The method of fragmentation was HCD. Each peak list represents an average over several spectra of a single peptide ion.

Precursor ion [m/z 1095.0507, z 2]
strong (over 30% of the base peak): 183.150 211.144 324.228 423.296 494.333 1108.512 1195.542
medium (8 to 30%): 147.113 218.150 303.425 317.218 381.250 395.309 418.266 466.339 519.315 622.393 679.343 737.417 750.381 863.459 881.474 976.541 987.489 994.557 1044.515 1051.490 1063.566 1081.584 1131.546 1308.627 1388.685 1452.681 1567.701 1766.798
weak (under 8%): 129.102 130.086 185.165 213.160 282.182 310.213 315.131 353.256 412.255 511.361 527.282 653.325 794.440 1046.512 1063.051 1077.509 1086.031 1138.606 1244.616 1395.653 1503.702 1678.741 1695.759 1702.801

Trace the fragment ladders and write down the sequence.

The precursor appears at m/z 1095.0507 with charge 2+; its neutral mass is 2188.087 Da.

y ions, from the C-terminus, starting at water plus a proton (19.018):
y1 147.113: +128.095 = K
y2 218.150: +71.037 = A
y3 317.218: +99.068 = V
y4 418.266: +101.048 = T
y5 519.315: +101.049 = T
y? 679.343: +160.028 = possibly C + G
y? 750.381: +71.038 = A
y? 1051.490: +301.109 = possibly D + W
y? 1108.512: +57.022 = G
y? 1195.542: +87.030 = S
y? 1308.627: +113.085 = L/I
y? 1395.653: +87.026 = S
y? 1452.681: +57.028 = G
y? 1567.701: +115.020 = D
y? 1695.759: +128.058 = Q
y? 1766.798: +71.039 = A
The whole peptide (MH+) lies 422.30 above the last y ion, matching a stretch of undetermined residues

b-ion ladder, read starting at the N-terminus, from a single proton (1.007):
b2 211.144: +210.137 = possibly L/I + P
b3 324.228: +113.084 = L/I
b4 423.296: +99.068 = V
b5 494.333: +71.037 = A
b6 622.393: +128.060 = Q
b7 737.417: +115.024 = D
b8 794.440: +57.023 = G
b9 881.474: +87.034 = S
b10 994.557: +113.083 = L/I
b11 1081.584: +87.027 = S
b12 1138.606: +57.022 = G

These singly charged ions give only part of the sequence: {210.137}LVAQDGSLSG{301.109}A{160.028}TTVAK. Each L may be isoleucine.

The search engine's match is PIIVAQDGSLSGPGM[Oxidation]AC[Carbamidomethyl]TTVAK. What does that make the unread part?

PI accounts for the 210.137 gap (calc. 210.137).
PGM[Oxidation] accounts for the 301.109 gap (calc. 301.110).
C[Carbamidomethyl] accounts for the 160.028 gap (calc. 160.031).
Peptide mass: 2188.087 Da (calculated).

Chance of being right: 99%
Peak assignments: 129.10 [y(1)-H2O] | 130.09 [y(1)-NH3] | 147.11 [y(1)] | 183.15 [a(2)] | 185.17 [int. IV-CO] | 211.14 [b(2)] | 213.16 [int. IV] | 218.15 [y(2)] | 315.13 [int. AQD] | 317.22 [y(3)] | 324.23 [b(3)] | 412.26 [int. IVAQ] | 418.27 [y(4)] | 423.30 [b(4)] | 466.34 [a(5)] | 494.33 [b(5)] | 519.32 [y(5)] | 622.39 [b(6)] | 679.34 [y(6)] | 737.42 [b(7)] | 750.38 [y(7)] | 794.44 [b(8)] | 863.46 [b(9)-H2O] | 881.47 [b(9)] | 976.54 [b(10)-H2O] | 987.49 [y(10)-CH4SO] | 994.56 [b(10)] | 1044.52 [y(11)-CH4SO] | 1051.49 [y(10)] | 1063.05 [p-CH4SO++] | 1063.57 [p-CH4SO++ iso1] | 1081.58 [b(11)] | 1108.51 [y(11)] | 1131.55 [y(12)-CH4SO] | 1138.61 [b(12)] | 1195.54 [y(12)] | 1244.62 [y(13)-CH4SO] | 1308.63 [y(13)] | 1388.69 [y(15)-CH4SO] | 1395.65 [y(14)] | 1452.68 [y(15)] | 1503.70 [y(16)-CH4SO] | 1567.70 [y(16)] | 1678.74 [y(17)-NH3] | 1695.76 [y(17)] | 1702.80 [y(18)-CH4SO] | 1766.80 [y(18)]